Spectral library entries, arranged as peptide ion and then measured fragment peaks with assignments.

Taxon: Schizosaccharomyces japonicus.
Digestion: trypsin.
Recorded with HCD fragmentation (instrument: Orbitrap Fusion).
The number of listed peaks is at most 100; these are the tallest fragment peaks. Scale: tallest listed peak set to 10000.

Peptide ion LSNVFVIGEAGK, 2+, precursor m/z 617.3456
101.803 137
110.905 131
113.105 147
119.499 136
135.013 161
135.765 170
142.209 151
158.848 175
163.586 204
173.129 329 a2+
173.459 327
173.477 2576
186.123 936 y2-H2O+
201.122 542 b2+
201.704 181
202.082 278 internal SN
204.133 219 y2+
229.115 206
244.340 185
258.187 248
275.171 717 y3+
297.155 752 b3-H2O+
300.155 248 internal IGE
301.152 483 internal SNV
315.166 1516 b3+
361.187 414 internal NVF
386.239 927 a4+
414.234 610 b4+
443.223 231 y5-H2O+
461.236 2428 y5+
514.345 541
516.285 349
529.277 267
533.305 248 a5+
561.295 224 b5+
574.318 2808 y6+
598.398 542
599.303 225
599.399 972
660.368 307 b6+
673.386 3667 y7+
814.373 264
820.456 10000 y8+
822.397 394
914.442 407
919.523 1840 y9+
935.474 304
1028.467 292
1033.569 1539 y10+
1120.593 939 y11+
1131.568 555
1132.556 300
Confidence: 0.99

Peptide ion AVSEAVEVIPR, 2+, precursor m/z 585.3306
111.481 603
117.804 536
117.813 441
120.607 420
141.638 574
143.117 2896 a2+
166.052 706
171.112 1527 b2+
172.176 536
173.462 1302
173.481 4030
185.163 809
217.081 1109 internal SE
272.170 1995 y2+
288.119 1647 internal SEA
302.151 574
313.119 633
369.173 666 b4-H2O+
385.252 1287 y3+
440.209 794 b5-H2O+
458.225 904 b5+
484.321 2731 y4+
501.305 1281
567.298 1767
613.363 6950 y5+
712.431 4695 y6+
764.374 655
783.467 5812 y7+
912.515 1823 y8+
999.540 10000 y9+
Confidence: 0.99